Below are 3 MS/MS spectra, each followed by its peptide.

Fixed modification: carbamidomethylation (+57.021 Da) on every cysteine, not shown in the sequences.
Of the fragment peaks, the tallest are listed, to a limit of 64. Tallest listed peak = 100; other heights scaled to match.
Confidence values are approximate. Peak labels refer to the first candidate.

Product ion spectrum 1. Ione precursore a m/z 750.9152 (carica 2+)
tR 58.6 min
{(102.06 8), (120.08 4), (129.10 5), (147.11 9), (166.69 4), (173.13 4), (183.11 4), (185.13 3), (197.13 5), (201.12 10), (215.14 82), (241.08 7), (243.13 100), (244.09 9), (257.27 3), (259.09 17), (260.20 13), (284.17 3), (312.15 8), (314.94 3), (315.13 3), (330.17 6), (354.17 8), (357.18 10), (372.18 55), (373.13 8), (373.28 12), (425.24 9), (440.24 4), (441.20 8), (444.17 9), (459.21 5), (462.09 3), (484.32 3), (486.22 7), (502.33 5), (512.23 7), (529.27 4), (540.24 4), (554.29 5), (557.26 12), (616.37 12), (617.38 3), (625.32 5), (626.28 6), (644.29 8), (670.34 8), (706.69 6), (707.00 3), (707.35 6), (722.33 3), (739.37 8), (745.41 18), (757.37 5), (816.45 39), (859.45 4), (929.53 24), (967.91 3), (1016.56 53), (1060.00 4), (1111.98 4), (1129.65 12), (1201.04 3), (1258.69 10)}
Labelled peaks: [(147.11, "y1"), (260.20, "y2"), (373.28, "y3"), (502.33, "y4"), (616.37, "y5"), (745.41, "y6"), (816.45, "y7"), (929.53, "y8"), (1016.56, "y9"), (1129.65, "y10"), (1258.69, "y11"), (243.13, "b2"), (372.18, "b3"), (129.10, "y1-H2O"), (484.32, "y4-H2O"), (354.17, "b3-H2O"), (554.29, "b5-H2O"), (215.14, "a2"), (173.13, "internal-LS-CO"), (183.11, "internal-LS-H2O"), (185.13, "internal-LA"), (201.12, "internal-LS"), (241.08, "internal-EE-H2O"), (244.09, "internal-EN"), (259.09, "internal-EE"), (312.15, "internal-ELS-H2O"), (315.13, "internal-AEN"), (330.17, "internal-ELS"), (357.18, "internal-NQ[+0.9840]L"), (373.13, "internal-ENQ[+0.9840]"), (444.17, "internal-AENQ[+0.9840]"), (486.22, "internal-ENQ[+0.9840]L"), (102.06, "E immonium")]
Hits:
  LEELSLAENQ[+0.9840]LLK, probability 85%
  LEELSLAEN[+0.9840]QLLK, probability 10%
Positional isomers that this scan does not fully resolve.

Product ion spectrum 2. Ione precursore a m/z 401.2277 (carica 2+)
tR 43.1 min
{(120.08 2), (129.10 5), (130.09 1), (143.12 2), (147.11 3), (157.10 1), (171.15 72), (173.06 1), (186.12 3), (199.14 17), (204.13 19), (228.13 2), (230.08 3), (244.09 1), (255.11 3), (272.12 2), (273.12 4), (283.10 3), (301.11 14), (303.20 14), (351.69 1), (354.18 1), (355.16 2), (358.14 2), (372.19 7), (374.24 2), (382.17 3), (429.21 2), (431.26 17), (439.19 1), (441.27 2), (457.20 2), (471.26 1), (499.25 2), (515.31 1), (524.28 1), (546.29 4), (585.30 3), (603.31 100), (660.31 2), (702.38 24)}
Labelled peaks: [(147.11, "y1"), (204.13, "y2"), (303.20, "y3"), (374.24, "y4"), (431.26, "y5"), (546.29, "y6"), (603.31, "y7"), (702.38, "y8"), (351.69, "y8++"), (199.14, "b2"), (499.25, "b6"), (129.10, "y1-H2O"), (130.09, "y1-NH3"), (186.12, "y2-H2O"), (585.30, "y7-H2O"), (171.15, "a2"), (471.26, "a6"), (157.10, "internal-VG"), (173.06, "internal-GD"), (228.13, "internal-GAV"), (230.08, "internal-GDG"), (244.09, "internal-DGA"), (272.12, "internal-VGD"), (301.11, "internal-GDGA")]
Hits:
  VVGDGAVGK, probability 99%

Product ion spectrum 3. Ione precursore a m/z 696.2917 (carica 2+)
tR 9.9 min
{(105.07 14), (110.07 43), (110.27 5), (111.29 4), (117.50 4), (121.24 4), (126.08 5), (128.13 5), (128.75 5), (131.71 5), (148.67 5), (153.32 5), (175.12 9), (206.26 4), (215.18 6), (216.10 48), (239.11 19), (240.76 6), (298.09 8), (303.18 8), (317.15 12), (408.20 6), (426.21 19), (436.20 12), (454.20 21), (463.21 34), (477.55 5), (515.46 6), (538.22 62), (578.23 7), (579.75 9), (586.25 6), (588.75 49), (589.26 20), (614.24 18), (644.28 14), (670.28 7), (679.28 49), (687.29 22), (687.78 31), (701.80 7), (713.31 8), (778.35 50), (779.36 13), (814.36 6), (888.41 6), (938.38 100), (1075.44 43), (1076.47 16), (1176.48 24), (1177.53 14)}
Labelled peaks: [(175.12, "y1"), (303.18, "y2"), (463.21, "y3"), (578.23, "y4"), (679.28, "y5"), (778.35, "y6"), (938.38, "y7"), (1075.44, "y8"), (538.22, "y8++"), (1176.48, "y9"), (588.75, "y9++"), (216.10, "b2"), (317.15, "b3"), (454.20, "b4"), (614.24, "b5"), (713.31, "b6"), (814.36, "b7"), (436.20, "b4-H2O"), (426.21, "a4"), (687.29, "p-H2O++"), (687.78, "p-NH3++"), (239.11, "internal-TH"), (298.09, "internal-HC"), (110.07, "H immonium")]
Hits:
  SQTHCVTDCQR, probability 99%

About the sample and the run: The analysed material came from Homo sapiens. For these spectra the fragmentation method was HCD.